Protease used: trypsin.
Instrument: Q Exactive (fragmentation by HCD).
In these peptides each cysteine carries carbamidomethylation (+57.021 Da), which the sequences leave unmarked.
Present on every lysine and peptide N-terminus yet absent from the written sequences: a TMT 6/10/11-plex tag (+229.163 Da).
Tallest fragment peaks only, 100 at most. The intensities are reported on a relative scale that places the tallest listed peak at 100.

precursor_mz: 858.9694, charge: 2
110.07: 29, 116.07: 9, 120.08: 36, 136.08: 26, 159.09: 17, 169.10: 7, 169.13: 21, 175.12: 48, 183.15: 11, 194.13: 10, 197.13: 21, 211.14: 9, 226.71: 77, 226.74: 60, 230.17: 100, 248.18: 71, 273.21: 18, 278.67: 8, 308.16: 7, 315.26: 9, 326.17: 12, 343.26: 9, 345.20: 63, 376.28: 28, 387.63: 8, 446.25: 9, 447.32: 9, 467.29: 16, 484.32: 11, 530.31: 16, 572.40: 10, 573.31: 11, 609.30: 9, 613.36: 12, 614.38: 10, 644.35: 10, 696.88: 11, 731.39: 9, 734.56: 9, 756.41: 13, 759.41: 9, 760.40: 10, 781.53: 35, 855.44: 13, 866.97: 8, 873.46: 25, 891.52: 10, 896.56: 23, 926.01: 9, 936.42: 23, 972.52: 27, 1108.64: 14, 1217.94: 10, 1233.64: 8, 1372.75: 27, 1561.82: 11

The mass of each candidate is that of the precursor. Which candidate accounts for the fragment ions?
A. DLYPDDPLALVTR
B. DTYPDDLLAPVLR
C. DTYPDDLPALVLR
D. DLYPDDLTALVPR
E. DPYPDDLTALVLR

Best fit: B
Count the b and y ions that match: 3 for A, 11 for B, 9 for C, 5 for D and 3 for E.

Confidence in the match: very high
Assigned peaks: 175.12 y1+ | 484.32 y4+ | 781.53 y7+ | 896.56 y8+ | 1108.64 y10+ | 1372.75 y12+ | 345.20 b1+ | 446.25 b2+ | 609.30 b3+ | 936.42 b6+ | 1233.64 b9+ | 467.29 y4-NH3+ | 136.08 immonium Y | 230.17 whole tag